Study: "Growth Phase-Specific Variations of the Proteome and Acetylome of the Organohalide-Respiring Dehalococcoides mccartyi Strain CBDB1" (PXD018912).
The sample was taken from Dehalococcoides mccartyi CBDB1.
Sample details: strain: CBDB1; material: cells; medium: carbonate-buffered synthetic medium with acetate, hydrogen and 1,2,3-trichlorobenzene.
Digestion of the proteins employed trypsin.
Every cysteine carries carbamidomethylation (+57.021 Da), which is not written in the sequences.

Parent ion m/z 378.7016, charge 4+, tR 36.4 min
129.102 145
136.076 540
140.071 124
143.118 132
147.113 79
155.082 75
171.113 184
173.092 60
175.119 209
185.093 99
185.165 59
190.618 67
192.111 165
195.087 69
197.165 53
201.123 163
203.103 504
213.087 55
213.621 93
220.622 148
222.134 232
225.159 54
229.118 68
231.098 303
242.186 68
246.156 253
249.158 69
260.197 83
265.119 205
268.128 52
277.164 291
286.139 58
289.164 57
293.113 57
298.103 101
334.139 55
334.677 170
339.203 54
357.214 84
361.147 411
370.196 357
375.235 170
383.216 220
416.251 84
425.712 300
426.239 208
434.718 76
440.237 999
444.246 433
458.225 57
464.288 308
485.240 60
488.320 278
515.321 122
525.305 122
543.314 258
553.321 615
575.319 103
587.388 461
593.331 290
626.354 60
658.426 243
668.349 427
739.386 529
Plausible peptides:
1) KLDSVTEADLGHAR (prob. 0.99)
Elemental formula: C63H106N20O23 | Theoretical neutral mass: 1510.7740 Da | Precursor error: +2.2 ppm | Explained intensity: 64% | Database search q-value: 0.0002 | Precursor neutral mass: 1510.777 Da | Order not shown by the fragments: K1-L2
Annotated peaks:
129.102 145 none
136.076 540 none
140.071 124 none
143.118 132 internal LG-CO
147.113 79 none
155.082 75 none
171.113 184 internal LG
173.092 60 none
175.119 209 y1
185.093 99 none
185.165 59 none
190.618 67 none
192.111 165 y3(2+)
195.087 69 internal GH
197.165 53 none
201.123 163 internal VT
203.103 504 internal TE-CO
213.087 55 internal TE-H2O
213.621 93 b4-H2O(2+)
220.622 148 y4(2+)
222.134 232 none
225.159 54 b2-NH3
229.118 68 internal LD
231.098 303 internal TE
242.186 68 b2
246.156 253 y2
249.158 69 none
260.197 83 none
265.119 205 none
268.128 52 none
277.164 291 y5(2+)
286.139 58 internal DLG
289.164 57 none
293.113 57 none
298.103 101 none
334.139 55 none
334.677 170 y6(2+)
339.203 54 b3-H2O
357.214 84 b3
361.147 411 none
370.196 357 y7(2+)
375.235 170 none
383.216 220 y3
416.251 84 a4
425.712 300 y8-H2O(2+)
426.239 208 b4-H2O
434.718 76 y8(2+)
440.237 999 y4
444.246 433 b4
458.225 57 none
464.288 308 none
485.240 60 y9(2+)
488.320 278 none
515.321 122 a5
525.305 122 b5-H2O
543.314 258 b5
553.321 615 y5
575.319 103 none
587.388 461 none
593.331 290 none
626.354 60 b6-H2O
658.426 243 none
668.349 427 y6
739.386 529 y7